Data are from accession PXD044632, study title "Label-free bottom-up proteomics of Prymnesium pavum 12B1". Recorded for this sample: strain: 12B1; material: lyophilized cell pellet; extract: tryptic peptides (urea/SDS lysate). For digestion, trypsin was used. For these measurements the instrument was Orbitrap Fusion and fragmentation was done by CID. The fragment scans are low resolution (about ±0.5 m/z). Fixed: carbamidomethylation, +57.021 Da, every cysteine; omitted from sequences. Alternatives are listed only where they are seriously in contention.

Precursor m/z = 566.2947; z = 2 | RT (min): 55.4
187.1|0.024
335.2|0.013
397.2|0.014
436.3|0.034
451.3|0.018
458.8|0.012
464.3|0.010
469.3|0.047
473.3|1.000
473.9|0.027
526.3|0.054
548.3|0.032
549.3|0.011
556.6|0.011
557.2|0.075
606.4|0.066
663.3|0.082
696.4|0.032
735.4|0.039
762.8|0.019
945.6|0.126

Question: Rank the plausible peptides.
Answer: GEPLEGLTTSK
Chance of being right: 0.99

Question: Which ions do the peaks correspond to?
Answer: b2 187.1; y3 335.2; b4 397.2; y4 436.3; y9 2+ 473.3; b5 526.3; precursor-H2O 2+ 557.2; y6 606.4; b7 696.4; y7 735.4; y9 945.6

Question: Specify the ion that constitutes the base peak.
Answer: The ion y9 2+ accounts for m/z 473.3: the last 9 residues (PLEGLTTSK), charge 2+.